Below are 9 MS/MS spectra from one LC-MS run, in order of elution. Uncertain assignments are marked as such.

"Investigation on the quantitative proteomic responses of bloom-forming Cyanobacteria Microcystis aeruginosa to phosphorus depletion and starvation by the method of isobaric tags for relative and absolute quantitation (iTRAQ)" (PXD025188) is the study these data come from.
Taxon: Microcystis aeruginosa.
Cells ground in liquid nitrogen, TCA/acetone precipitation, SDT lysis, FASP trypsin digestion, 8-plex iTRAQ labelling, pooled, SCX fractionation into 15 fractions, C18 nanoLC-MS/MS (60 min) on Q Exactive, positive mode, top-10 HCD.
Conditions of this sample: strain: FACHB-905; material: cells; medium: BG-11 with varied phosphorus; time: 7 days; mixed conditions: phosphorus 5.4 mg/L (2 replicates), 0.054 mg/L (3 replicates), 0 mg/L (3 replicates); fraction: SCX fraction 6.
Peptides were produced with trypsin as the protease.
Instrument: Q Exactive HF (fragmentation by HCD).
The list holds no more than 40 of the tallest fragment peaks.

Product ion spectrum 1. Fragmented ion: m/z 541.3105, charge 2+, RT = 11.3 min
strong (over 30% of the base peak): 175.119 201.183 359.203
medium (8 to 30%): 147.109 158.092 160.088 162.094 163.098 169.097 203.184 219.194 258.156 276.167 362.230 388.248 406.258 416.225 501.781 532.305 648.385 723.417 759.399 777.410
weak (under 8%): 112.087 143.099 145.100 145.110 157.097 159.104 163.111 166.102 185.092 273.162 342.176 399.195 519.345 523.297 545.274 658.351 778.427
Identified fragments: 175.119 -> y1 +R, 276.167 -> y2 +T, 406.258 -> b1 +(+304.21)-T, 519.345 -> b2 +L, 648.385 -> b3 +E, 158.092 -> y1-NH3, 258.156 -> y2-H2O, 359.203 -> y3-H2O, 416.225 -> y4-H2O, 658.351 -> y6-H2O, 532.305 -> parent-H2O++, 112.087 -> immonium R-NH3
Suggested sequence: (+304.21)-TLEGTTR 0.50; else anything else 0.50

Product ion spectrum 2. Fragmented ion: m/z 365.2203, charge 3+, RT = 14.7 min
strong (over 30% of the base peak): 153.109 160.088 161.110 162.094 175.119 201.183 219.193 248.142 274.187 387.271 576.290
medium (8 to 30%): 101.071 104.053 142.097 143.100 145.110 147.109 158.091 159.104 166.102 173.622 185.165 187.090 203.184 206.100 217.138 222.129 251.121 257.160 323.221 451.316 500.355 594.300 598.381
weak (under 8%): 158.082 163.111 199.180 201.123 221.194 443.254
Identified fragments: 175.119 -> y1 +R, 274.187 -> y2 +V, 387.271 -> y3 +I, 500.355 -> y4 +L, 594.300 -> b3 +(+304.21)-SSD, 158.091 -> y1-NH3, 257.160 -> y2-NH3, 576.290 -> b3-H2O
Suggested sequence: (+304.21)-SSDLIVR 0.75; else anything else 0.25

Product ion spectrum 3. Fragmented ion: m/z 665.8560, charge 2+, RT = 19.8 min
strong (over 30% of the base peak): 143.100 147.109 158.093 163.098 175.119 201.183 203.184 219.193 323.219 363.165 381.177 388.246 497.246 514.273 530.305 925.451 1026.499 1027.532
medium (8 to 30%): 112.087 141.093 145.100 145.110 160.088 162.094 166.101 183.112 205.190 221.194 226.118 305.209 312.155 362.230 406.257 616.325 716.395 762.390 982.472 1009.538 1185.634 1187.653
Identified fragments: 175.119 -> y1 +R, 514.273 -> y5, 762.390 -> y7 +FT, 925.451 -> y8 +Y, 406.257 -> b1 +(+304.21)-T, 716.395 -> b3 +YF, 158.093 -> y1-NH3, 497.246 -> y5-NH3, 112.087 -> immonium R-NH3
Suggested sequence: (+304.21)-TYFTPQGGR 0.85; else anything else 0.15
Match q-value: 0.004

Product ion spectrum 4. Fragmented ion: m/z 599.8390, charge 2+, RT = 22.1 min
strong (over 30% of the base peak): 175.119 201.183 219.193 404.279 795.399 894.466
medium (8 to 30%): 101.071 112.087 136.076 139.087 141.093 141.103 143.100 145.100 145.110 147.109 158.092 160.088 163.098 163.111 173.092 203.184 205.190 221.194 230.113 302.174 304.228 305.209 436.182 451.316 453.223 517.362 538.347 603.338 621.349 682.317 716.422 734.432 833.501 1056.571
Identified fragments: 175.119 -> y1 +R, 682.317 -> y5, 795.399 -> y6 +L, 404.279 -> b1 +(+304.21)-V, 517.362 -> b2 +L, 158.092 -> y1-NH3, 436.182 -> y3-NH3, 101.071 -> immonium Q, 112.087 -> immonium R-NH3, 136.076 -> immonium Y
Suggested sequence: (+304.21)-VLTQYDR 0.25; else anything else 0.75

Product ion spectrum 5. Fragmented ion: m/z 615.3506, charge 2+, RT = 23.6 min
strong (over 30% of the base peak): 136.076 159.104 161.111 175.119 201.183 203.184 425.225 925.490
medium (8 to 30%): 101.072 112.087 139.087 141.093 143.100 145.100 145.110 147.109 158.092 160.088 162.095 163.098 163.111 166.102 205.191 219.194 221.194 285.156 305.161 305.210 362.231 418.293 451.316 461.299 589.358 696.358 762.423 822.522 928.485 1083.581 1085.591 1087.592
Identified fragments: 175.119 -> y1 +R, 362.231 -> b1 +(+304.21)-G, 461.299 -> b2 +V, 589.358 -> b3 +Q, 158.092 -> y1-NH3, 305.161 -> y2-NH3, 101.072 -> immonium Q, 112.087 -> immonium R-NH3, 136.076 -> immonium Y
Suggested sequence: (+304.21)-GVQVYGFR 0.50; else anything else 0.50

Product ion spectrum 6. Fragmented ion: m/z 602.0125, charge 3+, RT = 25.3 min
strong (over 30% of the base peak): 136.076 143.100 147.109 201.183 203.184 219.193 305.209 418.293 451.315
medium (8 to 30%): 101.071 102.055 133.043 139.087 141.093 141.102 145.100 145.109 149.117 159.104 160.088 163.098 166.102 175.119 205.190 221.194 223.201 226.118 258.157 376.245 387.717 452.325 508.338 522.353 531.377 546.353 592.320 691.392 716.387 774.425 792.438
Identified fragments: 451.315 -> y1 +K(+304.21), 592.320 -> b3 +(+304.21)-SAE, 691.392 -> b4 +V, 792.438 -> b5 +T, 774.425 -> b5-H2O, 102.055 -> immonium E, 136.076 -> immonium Y
Suggested sequence: (+304.21)-SAEVTLVGYEK(+304.21) 0.50; else anything else 0.50

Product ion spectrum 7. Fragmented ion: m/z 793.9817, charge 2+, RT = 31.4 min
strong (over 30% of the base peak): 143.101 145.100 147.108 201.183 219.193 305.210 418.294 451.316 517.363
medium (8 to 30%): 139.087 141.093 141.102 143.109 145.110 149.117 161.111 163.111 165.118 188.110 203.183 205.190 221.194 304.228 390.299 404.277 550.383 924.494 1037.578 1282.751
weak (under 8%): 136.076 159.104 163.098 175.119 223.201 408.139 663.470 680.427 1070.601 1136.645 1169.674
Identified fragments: 451.316 -> y1 +K(+304.21), 550.383 -> y2 +V, 663.470 -> y3 +L, 1070.601 -> y6 +YDE, 1169.674 -> y7 +V, 418.294 -> b1 +(+304.21)-I, 517.363 -> b2 +V, 680.427 -> b3 +Y, 924.494 -> b5 +DE, 1037.578 -> b6 +L, 1136.645 -> b7 +V, 390.299 -> a1, 408.139 -> int(YDE), 136.076 -> immonium Y, 305.210 -> cleaved tag
Suggested sequence: (+304.21)-IVYDELVK(+304.21) 0.85; else anything else 0.15
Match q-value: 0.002

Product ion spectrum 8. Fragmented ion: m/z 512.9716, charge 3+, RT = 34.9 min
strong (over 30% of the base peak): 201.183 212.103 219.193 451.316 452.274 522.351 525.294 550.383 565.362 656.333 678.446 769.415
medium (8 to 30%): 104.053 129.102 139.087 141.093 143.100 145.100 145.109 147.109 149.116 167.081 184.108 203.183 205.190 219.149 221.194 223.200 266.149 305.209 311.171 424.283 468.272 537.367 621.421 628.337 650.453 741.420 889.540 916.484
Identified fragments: 451.316 -> y1 +K(+304.21), 522.351 -> y2 +A, 621.421 -> y3 +V, 468.272 -> b1 +(+304.21)-Y, 525.294 -> b2 +G, 656.333 -> b3 +M, 769.415 -> b4 +L, 916.484 -> b5 +F, 628.337 -> a3, 741.420 -> a4, 104.053 -> immonium M, 305.209 -> cleaved tag
Suggested sequence: (+304.21)-YGMLFVAK(+304.21) 0.98
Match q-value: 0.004

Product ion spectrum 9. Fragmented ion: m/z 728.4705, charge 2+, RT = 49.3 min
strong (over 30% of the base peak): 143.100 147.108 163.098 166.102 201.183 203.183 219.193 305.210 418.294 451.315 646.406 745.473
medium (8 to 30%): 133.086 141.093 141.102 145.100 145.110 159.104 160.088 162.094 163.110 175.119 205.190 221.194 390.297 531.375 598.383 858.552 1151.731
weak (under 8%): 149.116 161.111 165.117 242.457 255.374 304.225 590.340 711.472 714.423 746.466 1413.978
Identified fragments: 451.315 -> y1 +K(+304.21), 598.383 -> y2 +F, 711.472 -> y3 +L, 418.294 -> b1 +(+304.21)-L, 531.375 -> b2 +L, 646.406 -> b3 +D, 745.473 -> b4 +V, 858.552 -> b5 +L, 390.297 -> a1, 305.210 -> cleaved tag
Suggested sequence: (+304.21)-LLDVLFK(+304.21) 0.85; else anything else 0.15
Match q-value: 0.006